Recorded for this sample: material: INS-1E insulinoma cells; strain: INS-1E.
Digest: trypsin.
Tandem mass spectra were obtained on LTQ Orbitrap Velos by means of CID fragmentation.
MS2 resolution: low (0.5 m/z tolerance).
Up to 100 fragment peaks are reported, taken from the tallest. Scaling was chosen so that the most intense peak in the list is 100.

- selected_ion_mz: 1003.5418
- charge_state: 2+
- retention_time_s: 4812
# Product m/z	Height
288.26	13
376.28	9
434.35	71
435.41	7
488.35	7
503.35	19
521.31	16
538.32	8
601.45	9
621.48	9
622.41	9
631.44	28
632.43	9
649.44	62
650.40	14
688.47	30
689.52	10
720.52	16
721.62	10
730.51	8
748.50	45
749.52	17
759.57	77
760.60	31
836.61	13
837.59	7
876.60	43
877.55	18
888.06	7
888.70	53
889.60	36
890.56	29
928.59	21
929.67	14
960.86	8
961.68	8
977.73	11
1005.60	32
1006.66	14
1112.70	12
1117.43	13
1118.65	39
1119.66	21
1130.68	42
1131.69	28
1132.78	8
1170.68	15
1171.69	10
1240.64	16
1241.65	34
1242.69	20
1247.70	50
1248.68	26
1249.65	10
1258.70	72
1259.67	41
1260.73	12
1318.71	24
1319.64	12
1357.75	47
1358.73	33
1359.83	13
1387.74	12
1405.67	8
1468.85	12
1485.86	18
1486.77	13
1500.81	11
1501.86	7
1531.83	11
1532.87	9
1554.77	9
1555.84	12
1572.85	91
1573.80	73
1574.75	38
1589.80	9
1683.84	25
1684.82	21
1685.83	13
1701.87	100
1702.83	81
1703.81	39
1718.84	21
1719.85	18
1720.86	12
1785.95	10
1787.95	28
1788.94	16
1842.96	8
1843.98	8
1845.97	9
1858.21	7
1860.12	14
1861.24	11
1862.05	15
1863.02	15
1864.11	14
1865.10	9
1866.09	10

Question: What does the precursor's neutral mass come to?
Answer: With 1.00728 as the proton mass, (m/z − 1.00728) × 2 = 2005.069 Da.

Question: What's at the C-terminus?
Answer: Arginine (R).

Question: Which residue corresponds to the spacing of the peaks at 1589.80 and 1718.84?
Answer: gap=129.04; residue=glutamate (E); residue mass=129.04

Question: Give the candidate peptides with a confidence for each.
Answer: (itraq8)-ESQVQELEASLAELR
P(correct): 99%

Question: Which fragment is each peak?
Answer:
- y2, 288.26
- b1, 434.35
- b1 13C, 435.41
- y4, 488.35
- b2-H2O, 503.35
- b2, 521.31
- y5, 601.45
- a3, 621.48
- b3-H2O, 631.44
- b3, 649.44
- b3 13C, 650.40
- y6, 688.47
- y6 13C, 689.52
- a4, 720.52
- b4-H2O, 730.51
- b4, 748.50
- b4 13C, 749.52
- y7, 759.57
- y7 13C, 760.60
- b5, 876.60
- b5 13C, 877.55
- y8, 888.70
- y8 13C, 889.60
- b6, 1005.60
- b6 13C, 1006.66
- y10-H2O, 1112.70
- b7, 1118.65
- b7 13C, 1119.66
- y10, 1130.68
- y10 13C, 1131.69
- b8, 1247.70
- b8 13C, 1248.68
- y11, 1258.70
- y11 13C, 1259.67
- b9, 1318.71
- b9 13C, 1319.64
- y12, 1357.75
- y12 13C, 1358.73
- b10-H2O, 1387.74
- b10, 1405.67
- y13-NH3, 1468.85
- y13, 1485.86
- y13 13C, 1486.77
- b11-H2O, 1500.81
- y14-NH3, 1555.84
- y14, 1572.85
- y14 13C, 1573.80
- b12, 1589.80
- b13, 1718.84
- b13 13C, 1719.85

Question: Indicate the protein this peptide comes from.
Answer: Golgin subfamily A member 2 (Golga2, Q62839, Rattus norvegicus), residues 429 to 443.